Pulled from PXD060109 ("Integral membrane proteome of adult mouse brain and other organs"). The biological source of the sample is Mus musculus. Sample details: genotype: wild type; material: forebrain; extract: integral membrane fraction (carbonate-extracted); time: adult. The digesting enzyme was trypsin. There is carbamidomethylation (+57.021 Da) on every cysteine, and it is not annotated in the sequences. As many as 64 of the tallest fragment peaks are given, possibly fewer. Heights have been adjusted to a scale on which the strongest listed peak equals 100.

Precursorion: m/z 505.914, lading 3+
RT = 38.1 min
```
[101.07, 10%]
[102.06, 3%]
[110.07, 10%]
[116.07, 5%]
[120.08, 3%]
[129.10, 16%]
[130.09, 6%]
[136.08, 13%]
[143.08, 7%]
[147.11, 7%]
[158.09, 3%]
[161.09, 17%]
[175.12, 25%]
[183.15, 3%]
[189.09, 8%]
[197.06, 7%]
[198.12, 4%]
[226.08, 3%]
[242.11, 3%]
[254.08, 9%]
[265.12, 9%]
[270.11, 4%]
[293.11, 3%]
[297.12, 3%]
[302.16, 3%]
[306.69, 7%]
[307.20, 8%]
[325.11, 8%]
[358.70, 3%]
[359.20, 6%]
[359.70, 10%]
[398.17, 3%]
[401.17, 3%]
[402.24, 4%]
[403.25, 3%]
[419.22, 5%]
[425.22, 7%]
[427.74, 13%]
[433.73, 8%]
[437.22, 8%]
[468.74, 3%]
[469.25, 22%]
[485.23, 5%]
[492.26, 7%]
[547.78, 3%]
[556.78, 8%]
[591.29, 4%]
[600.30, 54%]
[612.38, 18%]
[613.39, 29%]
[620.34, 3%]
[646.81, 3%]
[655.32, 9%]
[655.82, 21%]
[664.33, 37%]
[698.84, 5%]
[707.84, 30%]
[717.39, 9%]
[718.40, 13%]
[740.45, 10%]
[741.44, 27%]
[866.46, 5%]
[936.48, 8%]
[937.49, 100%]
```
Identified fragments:
- y1 +R, 175.12
- y6++, 427.74
- y7++ +E, 492.26
- y8++ +E, 556.78
- y9++ +S, 600.30
- y10++ +Q, 664.33
- y11++ +S, 707.84
- b2 +TS, 189.09
- y1-NH3, 158.09
- y8-H2O++, 547.78
- y9-H2O++, 591.29
- y10-H2O++, 655.32
- y10-NH3++, 655.82
- y11-H2O++, 698.84
- a2, 161.09
- imm. Q, 101.07
- imm. E, 102.06
- imm. H, 110.07
Interpretation: TSQSEETRVWHR
Estimated confidence: 99%
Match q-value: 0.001 | Precursor neutral mass: 1514.720 Da | Residues the ladder does not order: T7-H11